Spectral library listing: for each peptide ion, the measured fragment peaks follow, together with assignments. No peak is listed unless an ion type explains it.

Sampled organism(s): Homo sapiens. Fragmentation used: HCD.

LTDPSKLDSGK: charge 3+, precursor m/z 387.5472
BEGIN PEAKS
416.24 | 1000 = y8²⁺
129.10 | 366 = y1-H2O
831.46 | 282 = y8
291.17 | 277 = y3
734.41 | 262 = y7
187.15 | 245 = a2
519.28 | 176 = y5
473.75 | 173 = y9²⁺
147.11 | 167 = y1
524.27 | 165 = y10²⁺
647.38 | 142 = y6
406.20 | 129 = y4
541.30 | 122 = internal-PSKLD
215.14 | 116 = b2
130.09 | 107 = y1-NH3
END PEAKS
Probability correct: 0.99